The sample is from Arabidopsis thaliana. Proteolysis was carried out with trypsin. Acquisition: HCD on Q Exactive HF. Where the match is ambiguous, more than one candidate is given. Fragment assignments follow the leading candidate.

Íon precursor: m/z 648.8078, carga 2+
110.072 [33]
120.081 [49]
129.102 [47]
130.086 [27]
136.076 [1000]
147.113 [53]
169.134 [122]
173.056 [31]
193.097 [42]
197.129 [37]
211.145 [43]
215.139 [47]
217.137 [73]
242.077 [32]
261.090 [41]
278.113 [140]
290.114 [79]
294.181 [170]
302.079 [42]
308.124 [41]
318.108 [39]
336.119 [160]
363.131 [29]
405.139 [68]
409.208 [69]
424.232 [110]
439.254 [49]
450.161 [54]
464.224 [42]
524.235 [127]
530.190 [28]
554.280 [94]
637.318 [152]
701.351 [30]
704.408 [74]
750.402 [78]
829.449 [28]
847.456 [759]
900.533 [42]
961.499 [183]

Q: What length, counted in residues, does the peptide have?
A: Peptide length = 11 residues.

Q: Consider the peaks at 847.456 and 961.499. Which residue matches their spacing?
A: That is a gap of 114.043, so it matches asparagine (N) (residue mass 114.043).

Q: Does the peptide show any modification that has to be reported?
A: No, none.

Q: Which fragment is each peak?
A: 147.11 y_1 +K, 294.18 y_2 +F, 409.21 y_3 +D, 524.24 y_4 +D, 637.32 y_5 +L, 750.40 y_6 +L, 847.46 y_7 +P, 424.23 y_7(2+), 961.50 y_8 +N, 173.06 b_2 +DG, 336.12 b_3 +Y, 450.16 b_4 +N, 129.10 y_1-18, 130.09 y_1-17, 829.45 y_7-18, 318.11 b_3-18, 530.19 b_5-17, 308.12 a_3, 211.15 internal-PL, 278.11 internal-YN, 439.25 internal-PLLD, 554.28 internal-PLLDD, 701.35 internal-PLLDDF, 120.08 imm. F, 136.08 imm. Y

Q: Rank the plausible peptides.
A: DGYNPLLDDFK (high, 99%)

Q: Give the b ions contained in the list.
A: b2, b3 and b4.

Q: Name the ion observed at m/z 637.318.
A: Assignment for m/z 637.318: y_5, i.e. the last 5 residues (LDDFK), charge 1+.

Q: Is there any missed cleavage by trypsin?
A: No missed cleavages.

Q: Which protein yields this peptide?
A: Protein arginine methyltransferase NDUFAF7 (F13M7.11, Q9MAT8), residues 455 to 465; the same sequence is also encoded elsewhere (other genes: 2).